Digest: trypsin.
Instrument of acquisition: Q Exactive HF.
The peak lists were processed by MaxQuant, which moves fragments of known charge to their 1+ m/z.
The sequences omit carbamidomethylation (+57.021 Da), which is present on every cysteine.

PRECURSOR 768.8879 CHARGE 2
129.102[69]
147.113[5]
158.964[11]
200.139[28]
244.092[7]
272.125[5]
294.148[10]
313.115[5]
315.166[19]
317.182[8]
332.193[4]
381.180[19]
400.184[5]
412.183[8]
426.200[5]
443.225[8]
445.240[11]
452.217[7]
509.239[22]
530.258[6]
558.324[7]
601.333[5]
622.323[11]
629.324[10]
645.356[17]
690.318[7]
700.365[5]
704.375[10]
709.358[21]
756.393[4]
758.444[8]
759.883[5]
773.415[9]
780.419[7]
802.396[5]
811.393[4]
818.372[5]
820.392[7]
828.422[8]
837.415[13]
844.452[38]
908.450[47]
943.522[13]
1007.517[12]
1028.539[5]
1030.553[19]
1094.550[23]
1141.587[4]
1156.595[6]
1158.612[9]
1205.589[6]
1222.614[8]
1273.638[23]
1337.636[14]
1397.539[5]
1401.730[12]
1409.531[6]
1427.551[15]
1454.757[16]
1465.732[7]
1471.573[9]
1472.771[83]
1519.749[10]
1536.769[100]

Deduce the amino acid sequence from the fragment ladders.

The precursor appears at m/z 768.8879 with charge 2+; its neutral mass is 1535.761 Da.

Take water plus a proton (19.018) as the start and read the y series from the C-terminus:
y1 147.113: +128.095 = K
y2 294.148: +147.035 = M(+15.99)
y3 381.180: +87.032 = S
y4 452.217: +71.037 = A
y5 509.239: +57.022 = G
y6 622.323: +113.084 = L/I
y7 709.358: +87.035 = S
y8 837.415: +128.057 = Q
y9 908.450: +71.035 = A
y10 1007.517: +99.067 = V
y11 1094.550: +87.033 = S
y12 1222.614: +128.064 = Q
y13 1337.636: +115.022 = D
y14 1465.732: +128.096 = K
Final y -> MH+: 71.04 = A

b series from the N-terminal end, starting value H+ (1.007):
b2 200.139: +199.132 = a mass that would fit A + K
b3 315.166: +115.027 = D
b4 443.225: +128.059 = Q
b5 530.258: +87.033 = S
b6 629.324: +99.066 = V
b7 700.365: +71.041 = A
b8 828.422: +128.057 = Q
b10 1028.539: +200.117 = a mass that would fit L/I + S, or T + V
b(n) 1156.595: +128.056 = a mass that would fit Q, or A + G
Gap from the last b ion to MH+ - H2O: 362.16 = unidentified residues

For the matched peptide, AKDQSVAQSLGASM[Oxidation]K, the calculated mass is 1535.761 Da. The mass differences alone cannot distinguish L from I.

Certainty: almost certain, 99%
Fragment ions:
mz,ion
129.102,y1-H2O
147.113,y1
200.139,b2
294.148,y2
315.166,b3
317.182,y3-CH4SO
381.180,y3
426.200,b4-NH3
443.225,b4
445.240,y5-CH4SO
452.217,y4
509.239,y5
530.258,b5
558.324,y6-CH4SO
601.333,a6
622.323,y6
629.324,b6
645.356,y7-CH4SO
700.365,b7
709.358,y7
759.883,parent-H2O^2
773.415,y8-CH4SO
811.393,b8-NH3
820.392,y8-NH3
828.422,b8
837.415,y8
844.452,y9-CH4SO
908.450,y9
943.522,y10-CH4SO
1007.517,y10
1028.539,b10
1030.553,y11-CH4SO
1094.550,y11
1156.595,b12
1158.612,y12-CH4SO
1205.589,y12-NH3
1222.614,y12
1273.638,y13-CH4SO
1337.636,y13
1401.730,y14-CH4SO
1465.732,y14
1536.769,parent